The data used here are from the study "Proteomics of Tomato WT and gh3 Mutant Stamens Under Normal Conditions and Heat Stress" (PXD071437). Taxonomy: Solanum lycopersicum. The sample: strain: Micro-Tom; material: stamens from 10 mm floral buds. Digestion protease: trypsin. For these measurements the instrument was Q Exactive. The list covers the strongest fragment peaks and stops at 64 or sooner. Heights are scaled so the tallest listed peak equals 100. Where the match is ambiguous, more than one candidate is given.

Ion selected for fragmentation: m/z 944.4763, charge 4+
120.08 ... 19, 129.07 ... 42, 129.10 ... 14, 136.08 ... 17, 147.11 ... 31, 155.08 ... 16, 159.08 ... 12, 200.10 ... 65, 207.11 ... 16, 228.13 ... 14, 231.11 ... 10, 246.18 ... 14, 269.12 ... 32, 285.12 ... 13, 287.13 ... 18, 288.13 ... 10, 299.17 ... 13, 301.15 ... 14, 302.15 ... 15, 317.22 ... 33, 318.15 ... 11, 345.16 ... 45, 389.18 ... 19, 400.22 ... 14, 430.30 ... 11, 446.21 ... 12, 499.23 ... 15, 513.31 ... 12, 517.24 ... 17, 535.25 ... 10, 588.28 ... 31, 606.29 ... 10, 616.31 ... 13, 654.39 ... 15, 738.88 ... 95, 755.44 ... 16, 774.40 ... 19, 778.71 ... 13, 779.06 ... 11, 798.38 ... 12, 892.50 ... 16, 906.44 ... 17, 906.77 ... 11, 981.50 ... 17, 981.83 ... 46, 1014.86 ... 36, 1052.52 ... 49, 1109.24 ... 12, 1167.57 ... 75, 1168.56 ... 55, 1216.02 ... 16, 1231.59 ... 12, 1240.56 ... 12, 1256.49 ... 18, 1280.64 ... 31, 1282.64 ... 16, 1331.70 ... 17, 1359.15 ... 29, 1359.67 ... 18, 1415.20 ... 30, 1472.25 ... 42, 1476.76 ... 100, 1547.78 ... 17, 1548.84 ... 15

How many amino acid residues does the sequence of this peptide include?
Residues: 36.

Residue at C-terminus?
Lysine, i.e. K.

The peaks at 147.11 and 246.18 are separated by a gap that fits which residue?
Observed 99.07, residue mass 99.07, matched to valine (V).

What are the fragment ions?
120.08 -> imm(F), 129.07 -> b2, 129.10 -> y1-H2O, 136.08 -> imm(Y), 147.11 -> y1, 155.08 -> internal PG, 159.08 -> internal AS, 200.10 -> b3, 228.13 -> internal QV, 246.18 -> y2, 269.12 -> b4-H2O, 287.13 -> b4, 299.17 -> internal AQV, 301.15 -> internal TAQ, 317.22 -> y3, 389.18 -> internal GYAP, 400.22 -> internal TAQV, 430.30 -> y4, 517.24 -> b6-H2O, 535.25 -> b6, 588.28 -> b7-H2O, 606.29 -> b7, 654.39 -> y6, 738.88 -> y13++, 755.44 -> y7, 774.40 -> y14++, 778.71 -> y22+++, 892.50 -> y8, 981.50 -> y27+++, 981.83 -> y27+++ isotope, 1052.52 -> y9, 1167.57 -> y10, 1280.64 -> y11, 1415.20 -> y26++, 1476.76 -> y13, 1547.78 -> y14

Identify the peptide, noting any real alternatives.
GAASFTAQVIIMNHPGQIGNGYAPVLDC[Carbamidomethyl]HTSHIAVK (prob. 0.99)